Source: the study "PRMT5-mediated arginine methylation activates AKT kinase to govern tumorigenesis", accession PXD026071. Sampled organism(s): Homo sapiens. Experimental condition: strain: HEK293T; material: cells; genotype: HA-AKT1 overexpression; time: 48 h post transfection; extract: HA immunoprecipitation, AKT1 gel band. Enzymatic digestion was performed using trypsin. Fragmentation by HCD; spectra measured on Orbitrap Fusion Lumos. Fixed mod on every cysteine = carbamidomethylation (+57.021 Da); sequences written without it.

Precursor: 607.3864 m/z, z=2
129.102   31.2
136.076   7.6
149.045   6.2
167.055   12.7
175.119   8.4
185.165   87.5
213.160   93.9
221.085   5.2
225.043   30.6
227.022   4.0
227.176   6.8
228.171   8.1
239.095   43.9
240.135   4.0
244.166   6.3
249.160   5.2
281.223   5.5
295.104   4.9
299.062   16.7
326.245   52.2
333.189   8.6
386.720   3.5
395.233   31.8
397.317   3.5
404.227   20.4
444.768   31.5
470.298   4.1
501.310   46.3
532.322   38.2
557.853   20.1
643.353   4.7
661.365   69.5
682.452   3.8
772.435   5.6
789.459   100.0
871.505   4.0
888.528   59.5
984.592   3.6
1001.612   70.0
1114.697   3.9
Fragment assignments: 175.119 y1 +R; 333.189 y3 +TG; 404.227 y4 +A; 532.322 y5 +K; 661.365 y6 +E; 789.459 y7 +K; 395.233 y7 2+; 888.528 y8 +V; 444.768 y8 2+; 1001.612 y9 +L; 501.310 y9 2+; 1114.697 y10 +I; 557.853 y10 2+; 213.160 b2 +VI; 326.245 b3 +L; 682.452 b6 +VKE; 643.353 y6-H2O; 772.435 y7-NH3; 386.720 y7-NH3 2+; 871.505 y8-NH3; 984.592 y9-NH3; 185.165 a2; 227.176 internal IL; 228.171 internal VK; 470.298 internal LVKE
Peptide: VILVKEKATGR
Confidence: 0.99
PTMs: none | Monoisotopic mass: 1212.7554 Da | Cleavages seen: 9 of 10 | Protein: RAC-alpha serine/threonine-protein kinase (AKT1, P31749) | Species: Homo sapiens | Neutral mass: 1212.758 Da